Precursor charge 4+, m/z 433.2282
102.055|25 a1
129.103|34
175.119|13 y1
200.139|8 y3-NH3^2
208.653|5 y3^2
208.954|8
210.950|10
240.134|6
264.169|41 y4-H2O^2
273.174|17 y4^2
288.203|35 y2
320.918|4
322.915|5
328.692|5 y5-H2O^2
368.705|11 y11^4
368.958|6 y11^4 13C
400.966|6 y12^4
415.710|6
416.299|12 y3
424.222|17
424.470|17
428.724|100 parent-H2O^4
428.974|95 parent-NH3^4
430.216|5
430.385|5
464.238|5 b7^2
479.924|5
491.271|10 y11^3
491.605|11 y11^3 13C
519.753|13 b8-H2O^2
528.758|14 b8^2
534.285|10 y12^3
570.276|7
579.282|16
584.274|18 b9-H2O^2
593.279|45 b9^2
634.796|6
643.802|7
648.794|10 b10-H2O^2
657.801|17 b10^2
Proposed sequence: EEQRVREEEEKLR
Estimated confidence: 0.99
Not ruled out: n/a
Modifications: none
Formula: C70H120N24O27
Matched intensity: 77%
Bonds covered: 8 of 12
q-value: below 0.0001
Precursor neutral mass: 1728.884 Da
Order taken from the database: Q3-E7

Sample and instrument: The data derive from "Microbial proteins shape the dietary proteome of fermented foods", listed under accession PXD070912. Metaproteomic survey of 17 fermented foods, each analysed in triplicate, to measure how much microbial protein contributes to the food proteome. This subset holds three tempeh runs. Experimental condition: material: tempeh; extract: SDS lysate, S-Trap tryptic peptides. Proteolysis: trypsin. How were the spectra acquired? On Orbitrap Exploris 480, using HCD.